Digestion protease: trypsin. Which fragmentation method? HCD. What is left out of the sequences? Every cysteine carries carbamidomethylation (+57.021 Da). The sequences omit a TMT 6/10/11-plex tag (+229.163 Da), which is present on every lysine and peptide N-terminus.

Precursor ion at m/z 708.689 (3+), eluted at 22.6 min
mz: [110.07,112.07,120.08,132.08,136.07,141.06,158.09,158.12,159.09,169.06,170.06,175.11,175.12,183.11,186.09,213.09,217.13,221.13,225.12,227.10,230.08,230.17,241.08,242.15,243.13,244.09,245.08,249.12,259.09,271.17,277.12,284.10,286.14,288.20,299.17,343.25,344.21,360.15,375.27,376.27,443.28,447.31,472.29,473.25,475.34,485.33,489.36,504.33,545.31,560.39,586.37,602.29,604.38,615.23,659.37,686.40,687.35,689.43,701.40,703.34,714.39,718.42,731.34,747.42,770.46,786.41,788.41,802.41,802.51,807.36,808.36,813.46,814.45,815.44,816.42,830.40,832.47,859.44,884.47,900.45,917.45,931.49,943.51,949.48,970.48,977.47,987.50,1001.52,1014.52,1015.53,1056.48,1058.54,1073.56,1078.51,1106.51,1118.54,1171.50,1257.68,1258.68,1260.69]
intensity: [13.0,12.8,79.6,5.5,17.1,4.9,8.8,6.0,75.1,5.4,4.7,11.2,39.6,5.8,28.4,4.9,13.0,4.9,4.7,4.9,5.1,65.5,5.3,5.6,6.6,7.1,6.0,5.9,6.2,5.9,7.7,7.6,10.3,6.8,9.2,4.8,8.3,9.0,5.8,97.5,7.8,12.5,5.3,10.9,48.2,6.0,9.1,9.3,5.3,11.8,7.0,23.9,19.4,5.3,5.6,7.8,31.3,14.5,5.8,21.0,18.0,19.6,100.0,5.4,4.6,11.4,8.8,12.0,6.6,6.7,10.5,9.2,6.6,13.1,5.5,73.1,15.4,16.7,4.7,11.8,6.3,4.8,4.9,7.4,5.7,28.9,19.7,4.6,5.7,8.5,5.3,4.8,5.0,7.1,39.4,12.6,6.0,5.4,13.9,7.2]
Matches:
* NEEEVFEWNNEVK, 99%
Modified residues: only the fixed ones | Elemental formula: C89[13C]8H144N20[15N]2O31 | Theoretical neutral mass: 2123.0577 Da | Matched intensity: 56% | Cleavages seen: 12 of 12 | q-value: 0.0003 | Precursor neutral mass: 2123.045 Da
Fragment annotation:
376.27  y1
475.34  y2
604.38  y3
718.42  y4
832.47  y5
344.21  b1
473.25  b2
602.29  b3
731.34  b4
830.40  b5
977.47  b6
1106.51  b7
586.37  y3-H2O
701.40  y4-NH3
814.45  y5-H2O
815.44  y5-NH3
1001.52  y6-NH3
703.34  a4
802.41  a5
949.48  a6
1078.51  a7
241.08  int EE-H2O
244.09  int NE
249.12  int FE-CO
259.09  int EE
277.12  int FE
120.08  Imm-F
159.09  Imm-W
230.17  cleaved tag